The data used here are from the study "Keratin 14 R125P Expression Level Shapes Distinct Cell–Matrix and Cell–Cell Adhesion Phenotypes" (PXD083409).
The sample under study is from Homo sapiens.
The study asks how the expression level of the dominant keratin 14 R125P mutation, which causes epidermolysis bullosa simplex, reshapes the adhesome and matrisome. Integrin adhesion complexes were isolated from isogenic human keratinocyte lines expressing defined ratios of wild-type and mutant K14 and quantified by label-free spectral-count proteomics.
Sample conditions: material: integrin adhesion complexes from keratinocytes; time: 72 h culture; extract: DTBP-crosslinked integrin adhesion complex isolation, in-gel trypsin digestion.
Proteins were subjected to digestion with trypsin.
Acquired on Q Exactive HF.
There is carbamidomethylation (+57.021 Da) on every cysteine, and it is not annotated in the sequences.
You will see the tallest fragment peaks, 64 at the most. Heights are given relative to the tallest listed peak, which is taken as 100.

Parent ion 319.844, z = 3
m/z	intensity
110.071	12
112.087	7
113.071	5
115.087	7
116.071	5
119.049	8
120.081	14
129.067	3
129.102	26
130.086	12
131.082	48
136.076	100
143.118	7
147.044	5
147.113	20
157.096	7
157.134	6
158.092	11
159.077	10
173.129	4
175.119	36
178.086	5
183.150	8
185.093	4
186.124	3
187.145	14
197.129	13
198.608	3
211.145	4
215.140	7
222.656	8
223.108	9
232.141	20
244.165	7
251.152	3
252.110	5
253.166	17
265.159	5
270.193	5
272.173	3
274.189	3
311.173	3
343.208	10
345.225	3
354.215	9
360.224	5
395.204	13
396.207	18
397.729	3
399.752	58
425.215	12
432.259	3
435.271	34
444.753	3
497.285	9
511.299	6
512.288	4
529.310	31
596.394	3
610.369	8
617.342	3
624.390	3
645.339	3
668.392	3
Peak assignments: y1 at 147.113, y3 at 360.224, y4 at 497.285, y5 at 610.369, y6++ at 354.215, y7++ at 397.729, y1-H2O at 129.102, y1-NH3 at 130.086, a2 at 223.108, imm H at 110.071, imm Y at 136.076
Matches:
* YSPLHNVK | 99%
Theoretical neutral mass: 956.5080 Da
Explained intensity: 28%
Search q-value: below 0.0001
Neutral mass: 956.510 Da
Residues the ladder does not order: N6-V7